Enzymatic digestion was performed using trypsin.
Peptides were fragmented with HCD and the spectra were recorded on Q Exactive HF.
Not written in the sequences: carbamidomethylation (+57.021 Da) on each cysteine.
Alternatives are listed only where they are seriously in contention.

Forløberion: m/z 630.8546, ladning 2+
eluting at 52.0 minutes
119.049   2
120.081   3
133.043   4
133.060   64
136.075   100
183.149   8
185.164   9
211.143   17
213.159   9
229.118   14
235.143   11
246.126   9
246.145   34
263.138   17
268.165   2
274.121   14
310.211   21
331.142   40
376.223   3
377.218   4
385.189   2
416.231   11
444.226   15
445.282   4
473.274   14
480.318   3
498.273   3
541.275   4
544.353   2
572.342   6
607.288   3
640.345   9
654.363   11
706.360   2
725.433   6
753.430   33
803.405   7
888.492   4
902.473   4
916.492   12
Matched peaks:
133.043 → a1
133.060 → y1
136.075 → imm(Y)
183.149 → internal-IP-CO
185.164 → internal-LV-CO
211.143 → internal-IP
213.159 → internal-LV
229.118 → y2-NH3
235.143 → internal-VY-CO
246.126 → a2
246.145 → y2
263.138 → internal-VY
268.165 → internal-GIP
274.121 → b2
310.211 → internal-PLV
331.142 → b3
376.223 → internal-LVY
416.231 → a4
444.226 → b4
473.274 → internal-PLVY
541.275 → b5
572.342 → internal-PLVYV
654.363 → b6
725.433 → a7
753.430 → b7
888.492 → a8
916.492 → b8
Leading candidate: CLGIPLVYVLN
P(correct): 0.99
Elemental formula: C59H97N13O15S | Theoretical neutral mass: 1259.6948 Da | Precursor mass error: -0.1 ppm | Share of listed intensity explained: 91% | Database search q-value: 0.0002 | Neutral mass: 1259.695 Da